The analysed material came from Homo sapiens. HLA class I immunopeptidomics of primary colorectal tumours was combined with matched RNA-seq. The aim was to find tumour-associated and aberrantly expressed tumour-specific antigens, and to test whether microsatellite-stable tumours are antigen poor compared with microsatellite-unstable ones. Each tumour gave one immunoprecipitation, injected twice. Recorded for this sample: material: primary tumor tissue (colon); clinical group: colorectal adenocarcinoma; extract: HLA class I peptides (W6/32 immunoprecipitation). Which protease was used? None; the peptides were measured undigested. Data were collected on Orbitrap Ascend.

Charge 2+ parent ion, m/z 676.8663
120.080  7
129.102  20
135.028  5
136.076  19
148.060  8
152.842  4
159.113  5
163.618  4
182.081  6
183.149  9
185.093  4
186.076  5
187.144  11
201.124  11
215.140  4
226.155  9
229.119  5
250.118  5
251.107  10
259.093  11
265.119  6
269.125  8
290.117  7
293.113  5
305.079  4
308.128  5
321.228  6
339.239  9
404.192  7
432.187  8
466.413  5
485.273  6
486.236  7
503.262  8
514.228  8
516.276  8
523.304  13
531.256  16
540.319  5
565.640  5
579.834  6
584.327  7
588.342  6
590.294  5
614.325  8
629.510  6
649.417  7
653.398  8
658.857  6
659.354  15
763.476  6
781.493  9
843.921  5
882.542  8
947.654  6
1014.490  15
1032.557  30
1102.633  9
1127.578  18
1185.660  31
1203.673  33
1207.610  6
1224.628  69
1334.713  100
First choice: KPLSNKLTYGTM
Match confidence: 0.99
Molecular formula: C60H101N15O18S
Share of listed intensity explained: 40%
Cleavages seen: 9 of 11
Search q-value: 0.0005
Protein: Peroxisomal acyl-coenzyme A oxidase 1 (ACOX1, Q15067)
Protein positions: 267-278
Identified fragments: imm(Y) = 136.076; b2+ = 226.155; y2+ = 251.107; y3-H2O+ = 290.117; y3+ = 308.128; b3-H2O+ = 321.228; b3+ = 339.239; b9++ = 523.304; b5+ = 540.319; internal-PLSNKL = 653.398; b7-H2O+ = 763.476; b7+ = 781.493; b8+ = 882.542; y9+ = 1014.490; b10+ = 1102.633; y10+ = 1127.578; b11-H2O+ = 1185.660; b11+ = 1203.673; y11-NH3+ = 1207.610; y11+ = 1224.628